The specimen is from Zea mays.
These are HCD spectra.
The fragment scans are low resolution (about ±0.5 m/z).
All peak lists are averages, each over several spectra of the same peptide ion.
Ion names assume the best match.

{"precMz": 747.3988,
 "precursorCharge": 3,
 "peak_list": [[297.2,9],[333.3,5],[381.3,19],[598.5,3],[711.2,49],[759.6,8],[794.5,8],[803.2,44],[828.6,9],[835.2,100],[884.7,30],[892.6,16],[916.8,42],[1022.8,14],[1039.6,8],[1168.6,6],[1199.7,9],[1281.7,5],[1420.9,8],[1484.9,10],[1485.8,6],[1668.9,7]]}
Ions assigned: a4 381.3, y16^2+ 835.2, y8 892.6, y17^2+ 916.8, y19^2+ 1022.8, y11 1199.7, y14 1484.9, y14 13C 1485.8, y16 1668.9
Putative peptide: PVVLYPSPGMGHLVSM[Oxidation]IELGK
Reliability: 0.85
Theoretical neutral mass: 2239.1745 Da
Explained intensity: 54%
Residues whose order the peaks leave open: P1-V2, V3-L4, P6-S7, P8-M10, G11-L13, V14-K21